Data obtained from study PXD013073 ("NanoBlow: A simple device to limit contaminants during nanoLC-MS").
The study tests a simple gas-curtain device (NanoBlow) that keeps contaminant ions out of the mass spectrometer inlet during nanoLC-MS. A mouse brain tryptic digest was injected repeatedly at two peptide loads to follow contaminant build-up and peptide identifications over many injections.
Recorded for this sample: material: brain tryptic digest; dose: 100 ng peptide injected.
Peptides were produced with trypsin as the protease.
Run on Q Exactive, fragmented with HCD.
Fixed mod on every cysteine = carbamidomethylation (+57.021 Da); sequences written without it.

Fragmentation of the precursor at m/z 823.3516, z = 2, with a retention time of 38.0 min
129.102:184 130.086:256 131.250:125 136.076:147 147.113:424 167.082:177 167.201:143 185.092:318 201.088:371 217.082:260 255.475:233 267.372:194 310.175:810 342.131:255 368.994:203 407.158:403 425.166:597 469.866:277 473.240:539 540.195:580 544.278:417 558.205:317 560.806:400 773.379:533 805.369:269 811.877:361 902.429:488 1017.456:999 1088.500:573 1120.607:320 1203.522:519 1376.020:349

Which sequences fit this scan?
(-17.03)-QETTDADETQAYYK
Confidence: high, 99%

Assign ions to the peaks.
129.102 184 y1-18
130.086 256 y1-17
131.250 125 ?
136.076 147 immonium Y
147.113 424 y1
167.082 177 ?
167.201 143 ?
185.092 318 ?
201.088 371 ?
217.082 260 int TD
255.475 233 ?
267.372 194 ?
310.175 810 y2
342.131 255 b3
368.994 203 ?
407.158 403 ?
425.166 597 b4-18
469.866 277 ?
473.240 539 y3
540.195 580 b5-18
544.278 417 y4
558.205 317 b5
560.806 400 ?
773.379 533 y6
805.369 269 ?
811.877 361 ?
902.429 488 y7
1017.456 999 y8
1088.500 573 y9
1120.607 320 ?
1203.522 519 y10
1376.020 349 ?

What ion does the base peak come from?
m/z 1017.456 is labelled y8, which refers to the last 8 residues (DETQAYYK), charge 1+.

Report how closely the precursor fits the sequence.
m/z (calc) = 823.3468; error = +5.8 ppm.

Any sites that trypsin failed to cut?
None.

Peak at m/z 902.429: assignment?
At m/z 902.429: y7, corresponding to the last 7 residues (ETQAYYK), charge 1+.